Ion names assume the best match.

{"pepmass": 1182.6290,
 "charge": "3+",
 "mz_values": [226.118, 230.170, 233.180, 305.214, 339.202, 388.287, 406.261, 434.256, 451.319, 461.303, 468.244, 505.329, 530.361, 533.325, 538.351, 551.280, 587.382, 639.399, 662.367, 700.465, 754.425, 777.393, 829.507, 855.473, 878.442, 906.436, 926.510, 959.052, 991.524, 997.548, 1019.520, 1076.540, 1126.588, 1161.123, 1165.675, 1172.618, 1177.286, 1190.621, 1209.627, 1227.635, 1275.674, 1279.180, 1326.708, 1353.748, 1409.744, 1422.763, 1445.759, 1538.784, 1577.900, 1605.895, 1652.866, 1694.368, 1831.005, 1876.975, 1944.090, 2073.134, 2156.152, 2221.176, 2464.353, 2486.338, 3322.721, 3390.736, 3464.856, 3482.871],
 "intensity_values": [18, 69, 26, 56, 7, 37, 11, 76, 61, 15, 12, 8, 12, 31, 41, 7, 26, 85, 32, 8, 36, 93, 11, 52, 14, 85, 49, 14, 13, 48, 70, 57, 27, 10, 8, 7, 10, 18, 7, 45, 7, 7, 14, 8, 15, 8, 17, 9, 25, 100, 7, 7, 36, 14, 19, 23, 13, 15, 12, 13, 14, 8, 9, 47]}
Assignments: int(PQ) (226.118), cleaved tag (305.214), int(PQL) (339.202), a1 (406.261), b1 (434.256), y1 (451.319), int(PQLE) (468.244), a2 (505.329), int(PK(tmtpro)) (530.361), b2 (533.325), y2 (538.351), int(GPK(tmtpro)) (587.382), y3 (639.399), b3 (662.367), int(LGPK(tmtpro)) (700.465), y4 (754.425), b4 (777.393), y5 (855.473), a5 (878.442), b5 (906.436), y6 (926.510), a6 (991.524), y7 (997.548), b6 (1019.520), b7 (1076.540), y8 (1126.588), y9-H2O (1209.627), y9 (1227.635), y10 (1326.708), y11-CH4SO (1409.744), y12-CH4SO (1538.784), a9 (1577.900), b9 (1605.895), b11 (1831.005), y15-CH4SO (1876.975), b12 (1944.090), b13 (2073.134)
Candidate: (tmtpro)-EVEDELGPK(tmtpro)PQLEM(ox)VTEAATDTSK(tmtpro)
Certainty: confident, 99%
Calculated monoisotopic mass: 3544.8640 Da; Mass error: +0.3 ppm; Intensity explained: 76%; Source protein: Lon protease homolog, mitochondrial (Lonp1, Q8CGK3); Protein positions: 234-257; Precursor neutral mass: 3544.865 Da

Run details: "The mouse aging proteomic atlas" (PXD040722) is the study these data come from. The sample is from Mus musculus. Conditions of this sample: strain: C57BL/6J; genotype: wild type; mixed in run: ages 6, 15, 24 and 30 months. The sample was digested using trypsin. Mass spectrometer: Orbitrap Fusion Lumos.